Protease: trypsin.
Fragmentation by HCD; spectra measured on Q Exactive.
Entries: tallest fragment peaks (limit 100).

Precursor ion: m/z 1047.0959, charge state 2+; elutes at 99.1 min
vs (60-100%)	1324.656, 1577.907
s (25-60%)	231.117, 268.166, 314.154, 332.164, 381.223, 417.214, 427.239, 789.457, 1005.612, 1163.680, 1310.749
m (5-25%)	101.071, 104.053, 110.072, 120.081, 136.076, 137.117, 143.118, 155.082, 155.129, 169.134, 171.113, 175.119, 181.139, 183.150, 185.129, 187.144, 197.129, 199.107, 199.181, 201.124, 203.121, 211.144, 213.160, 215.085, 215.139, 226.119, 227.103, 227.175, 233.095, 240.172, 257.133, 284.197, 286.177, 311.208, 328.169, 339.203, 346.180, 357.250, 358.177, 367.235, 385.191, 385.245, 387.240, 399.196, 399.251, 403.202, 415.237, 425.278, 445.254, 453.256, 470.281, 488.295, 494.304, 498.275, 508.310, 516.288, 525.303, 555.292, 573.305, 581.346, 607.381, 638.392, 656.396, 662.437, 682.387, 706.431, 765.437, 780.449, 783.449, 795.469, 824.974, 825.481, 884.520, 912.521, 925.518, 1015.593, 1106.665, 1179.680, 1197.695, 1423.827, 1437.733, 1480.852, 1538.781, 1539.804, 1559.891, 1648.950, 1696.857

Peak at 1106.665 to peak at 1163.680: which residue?
The difference is 57.015, which corresponds to glycine (G), residue mass 57.021.

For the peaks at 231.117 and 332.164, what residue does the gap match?
Observed 101.047, residue mass 101.048, matched to threonine (T).

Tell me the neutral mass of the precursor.
2092.177 Da, where the mass equals 2 times (m/z − 1.00728).

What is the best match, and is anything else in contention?
1. VMTIAPGLFGTPLLTSLPEK[Label:13C(6)15N(2)]: 0.99

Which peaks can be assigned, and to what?
M immonium at 104.053, F immonium at 120.081, y1-H2O at 137.117, internal GL-CO at 143.118, internal PG at 155.082, y1 at 155.129, internal GL at 171.113, internal PL-CO at 183.150, internal IA at 185.129, internal TI-CO at 187.144, internal TI-H2O at 197.129, internal TP at 199.107, internal LL-CO at 199.181, internal SL at 201.124, a2 at 203.121, internal PL at 211.144, internal MT-H2O at 215.085, internal TI at 215.139, internal APG at 226.119, internal PE at 227.103, internal LL at 227.175, b2 at 231.117, internal MT at 233.095, internal PGL at 268.166, internal TIA at 286.177, b3-H2O at 314.154, internal MTI-H2O at 328.169, b3 at 332.164, internal IAPG at 339.203, internal MTI at 346.180, y3 at 381.223, internal FGTP at 403.202, internal PGLF at 415.237, internal TPLL at 425.278, b4-H2O at 427.239, b4 at 445.254, a5 at 488.295, y4 at 494.304, b5-H2O at 498.275, b5 at 516.288, internal PGLFGT at 573.305, y5 at 581.346, y6 at 682.387, b8-H2O at 765.437, y15-H2O++ at 780.449, b8 at 783.449, y15++ at 789.457, y7 at 795.469, y16++ at 824.974, y16++ M+1 at 825.481, y9 at 1005.612, y10 at 1106.665, y11 at 1163.680, y12 at 1310.749, y13 at 1423.827, y14 at 1480.852, y15-H2O at 1559.891, y15 at 1577.907, y16 at 1648.950